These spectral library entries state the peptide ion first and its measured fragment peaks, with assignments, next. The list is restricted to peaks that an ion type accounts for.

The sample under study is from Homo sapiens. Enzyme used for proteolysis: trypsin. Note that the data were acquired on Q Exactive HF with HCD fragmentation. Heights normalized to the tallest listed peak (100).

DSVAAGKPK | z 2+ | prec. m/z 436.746
<peaks>
571.357 100 y6
129.103 63 y1-H2O
500.321 48 y5
284.125 43 b3-H2O
244.166 36 y2
203.067 33 b2
186.124 31 internal-GK
175.072 22 a2
147.113 21 y1
302.135 19 b3
429.281 18 y4
670.431 16 y7
328.197 13 internal-AAGK
115.087 12 internal-AA-CO
143.082 12 internal-AA
130.087 12 y1-NH3
373.172 9 b4
185.056 8 b2-H2O
257.162 8 internal-AGK
171.112 8 internal-VA
159.113 8 internal-SV-CO
240.135 7 internal-SVA-H2O
258.145 6 internal-SVA
143.118 6 internal-VA-CO
226.156 5 y2-H2O
335.717 5 y7^2
187.109 4 internal-SV
</peaks>
Est. probability: 0.99

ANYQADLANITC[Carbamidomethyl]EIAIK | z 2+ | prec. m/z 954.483
<peaks>
186.088 100 b2
1132.608 93 y10
136.076 90 imm(Y)
1061.575 76 y9
834.447 71 y7
1360.718 59 y12
1431.739 55 y13
292.130 53 internal-YQ
147.113 52 y1
331.235 49 y3
129.103 47 y1-H2O
349.151 44 b3
1245.683 37 y11
947.520 30 y8
260.196 30 y2
444.315 27 y4
477.213 22 b4
460.185 19 b4-NH3
130.086 19 y1-NH3
733.385 19 y6
169.061 18 b2-NH3
759.324 17 b7-NH3
187.089 15 b2 M+1
1559.780 15 y14
</peaks>
Est. probability: 0.99